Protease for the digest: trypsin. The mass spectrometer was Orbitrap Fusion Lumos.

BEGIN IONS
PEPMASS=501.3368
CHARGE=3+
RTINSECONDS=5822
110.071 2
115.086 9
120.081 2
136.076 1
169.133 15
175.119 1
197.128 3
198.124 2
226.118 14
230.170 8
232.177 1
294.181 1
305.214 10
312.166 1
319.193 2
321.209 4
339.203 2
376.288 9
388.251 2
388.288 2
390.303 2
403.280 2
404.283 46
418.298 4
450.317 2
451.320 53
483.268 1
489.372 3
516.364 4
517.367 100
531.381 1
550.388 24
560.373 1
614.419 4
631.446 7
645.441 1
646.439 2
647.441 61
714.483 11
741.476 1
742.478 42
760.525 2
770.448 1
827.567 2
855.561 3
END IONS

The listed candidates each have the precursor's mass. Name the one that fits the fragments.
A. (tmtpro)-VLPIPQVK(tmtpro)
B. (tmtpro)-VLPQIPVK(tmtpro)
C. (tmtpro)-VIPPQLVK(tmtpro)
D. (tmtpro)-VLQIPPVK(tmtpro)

Option B: (tmtpro)-VLPQIPVK(tmtpro).

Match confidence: 0.99
Peaks accounted for: 451.320 y1; 550.388 y2; 647.441 y3; 760.525 y4; 404.283 b1; 517.367 b2; 614.419 b3; 742.478 b4; 855.561 b5; 376.288 a1; 489.372 a2; 714.483 a4; 827.567 a5; 169.133 internal PV-CO; 197.128 internal PV; 198.124 internal PQ-CO; 226.118 internal PQ; 339.203 internal LPQ; 305.214 tag ion